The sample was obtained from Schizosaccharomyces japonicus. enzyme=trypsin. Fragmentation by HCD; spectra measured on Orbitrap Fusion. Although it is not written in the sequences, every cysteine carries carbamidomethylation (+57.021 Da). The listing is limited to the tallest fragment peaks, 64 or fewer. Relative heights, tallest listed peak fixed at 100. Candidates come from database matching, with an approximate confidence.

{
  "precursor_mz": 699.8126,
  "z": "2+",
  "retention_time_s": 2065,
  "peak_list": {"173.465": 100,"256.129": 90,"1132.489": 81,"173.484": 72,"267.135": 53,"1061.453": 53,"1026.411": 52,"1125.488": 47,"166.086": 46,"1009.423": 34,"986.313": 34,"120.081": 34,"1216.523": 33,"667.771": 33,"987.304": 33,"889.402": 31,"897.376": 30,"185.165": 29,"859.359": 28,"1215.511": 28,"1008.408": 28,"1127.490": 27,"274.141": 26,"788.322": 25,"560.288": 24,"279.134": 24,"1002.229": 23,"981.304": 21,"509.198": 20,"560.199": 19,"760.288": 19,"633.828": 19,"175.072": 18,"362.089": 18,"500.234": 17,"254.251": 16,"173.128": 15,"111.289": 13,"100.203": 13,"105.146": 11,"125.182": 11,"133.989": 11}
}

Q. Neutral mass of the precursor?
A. Computed: 1397.611 Da. Method: (m/z − 1.00728) × 2.

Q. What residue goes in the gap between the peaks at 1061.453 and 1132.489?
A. Gap 71.036: alanine (A), residue mass 71.037.

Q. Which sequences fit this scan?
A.
1. SSVVESHYGDATF, 99%

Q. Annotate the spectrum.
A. 256.13 b3-H2O, 1132.49 b11, 267.14 y2, 1061.45 b10, 1026.41 y9, 1125.49 y10, 166.09 y1, 120.08 immonium F, 889.40 b8, 897.38 y8, 1008.41 y9-H2O, 274.14 b3, 175.07 b2

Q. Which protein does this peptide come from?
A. Acetyl-CoA/biotin carboxylase (cut6, B6K3W9), residues 1076 to 1088.